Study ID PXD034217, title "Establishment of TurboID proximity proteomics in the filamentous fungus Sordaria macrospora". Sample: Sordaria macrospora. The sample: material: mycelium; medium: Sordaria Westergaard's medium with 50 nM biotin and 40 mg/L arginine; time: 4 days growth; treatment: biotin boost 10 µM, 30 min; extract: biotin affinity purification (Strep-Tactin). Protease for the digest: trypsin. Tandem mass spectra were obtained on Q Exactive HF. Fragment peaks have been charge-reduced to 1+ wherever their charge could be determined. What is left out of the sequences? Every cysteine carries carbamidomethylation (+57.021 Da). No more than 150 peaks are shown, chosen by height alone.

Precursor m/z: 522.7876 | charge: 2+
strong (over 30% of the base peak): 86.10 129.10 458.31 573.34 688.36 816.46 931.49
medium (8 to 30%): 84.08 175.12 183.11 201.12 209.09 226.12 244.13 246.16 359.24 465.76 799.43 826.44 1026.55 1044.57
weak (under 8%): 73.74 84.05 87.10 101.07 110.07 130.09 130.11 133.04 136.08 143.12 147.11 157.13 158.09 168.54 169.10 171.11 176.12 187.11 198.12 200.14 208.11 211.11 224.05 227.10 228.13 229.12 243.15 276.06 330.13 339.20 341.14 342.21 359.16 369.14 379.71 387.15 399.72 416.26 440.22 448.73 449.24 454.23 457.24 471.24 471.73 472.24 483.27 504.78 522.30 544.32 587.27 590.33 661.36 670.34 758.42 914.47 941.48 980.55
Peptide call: LN[Deamidated]KDDVLAR, 99%
PTMs: deamidation on N2
Formula: C44H77N13O16
Calculated monoisotopic mass: 1043.5611 Da
Precursor mass error: -0.5 ppm
From protein: Pyruvate carboxylase (SMACR_05967, A0A8S8ZUM7)
Location: 896-904
Taxon: Sordaria macrospora
Order not shown by the fragments: none
Fragment assignments: 84.08 K-NH3 immonium, 86.10 L/I immonium, 87.10 L/I immonium isotope, 158.09 y1-NH3, 175.12 y1, 176.12 y1 isotope, 201.12 a2, 211.11 b2-H2O, 229.12 b2, 244.13 internal N[Deamidated]K, 246.16 y2, 330.13 internal DDV, 339.20 b3-H2O, 342.21 y3-NH3, 359.16 internal N[Deamidated]KD, 359.24 y3, 399.72 y7-H2O++, 454.23 b4-H2O, 457.24 y8-H2O++, 458.31 y4, 472.24 b4, 573.34 y5, 587.27 b5, 688.36 y6, 816.46 y7, 914.47 y8-NH3, 931.49 y8, 1044.57 parent